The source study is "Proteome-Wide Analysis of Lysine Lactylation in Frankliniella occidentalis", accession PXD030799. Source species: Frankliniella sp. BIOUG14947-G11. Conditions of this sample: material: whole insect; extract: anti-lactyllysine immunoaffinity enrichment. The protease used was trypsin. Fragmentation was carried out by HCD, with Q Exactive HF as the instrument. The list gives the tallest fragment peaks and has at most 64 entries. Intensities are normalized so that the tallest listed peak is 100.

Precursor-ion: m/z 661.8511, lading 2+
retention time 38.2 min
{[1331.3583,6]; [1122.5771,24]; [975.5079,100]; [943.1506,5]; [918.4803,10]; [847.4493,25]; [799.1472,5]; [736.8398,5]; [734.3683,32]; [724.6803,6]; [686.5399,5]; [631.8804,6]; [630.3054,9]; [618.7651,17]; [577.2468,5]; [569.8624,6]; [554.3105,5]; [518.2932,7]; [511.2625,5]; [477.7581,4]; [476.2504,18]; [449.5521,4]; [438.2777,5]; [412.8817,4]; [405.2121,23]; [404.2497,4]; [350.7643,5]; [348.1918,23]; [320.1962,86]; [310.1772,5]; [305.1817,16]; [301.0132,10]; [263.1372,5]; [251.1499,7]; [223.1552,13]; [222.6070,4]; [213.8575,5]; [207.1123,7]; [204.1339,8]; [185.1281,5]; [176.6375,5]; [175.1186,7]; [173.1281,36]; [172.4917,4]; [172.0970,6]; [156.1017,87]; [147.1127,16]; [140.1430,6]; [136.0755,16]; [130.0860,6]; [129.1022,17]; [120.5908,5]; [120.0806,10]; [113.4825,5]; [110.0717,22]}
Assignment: K[Lactyl]FGAISENVTGK (strong, 90%)
Chemical formula: C58H95N15O20; Monoisotopic mass: 1321.6878 Da; Intensity explained: 60%; Bond coverage: 10 of 11; Source protein: Amidophosphoribosyltransferase (LOC113205887, A0A6J1SFS0); Residues: 408-419; Neutral mass: 1321.688 Da
Marked peaks:
120.0806  imm. F
129.1022  y1-H2O
130.0860  y1-NH3
147.1127  y1
173.1281  a1
185.1281  internal AI
204.1339  y2
305.1817  y3
320.1962  a2
348.1918  b2
404.2497  y4
405.2121  b3
476.2504  b4
518.2932  y5
630.3054  y6-NH3
734.3683  y7
847.4493  y8
918.4803  y9
975.5079  y10
1122.5771  y11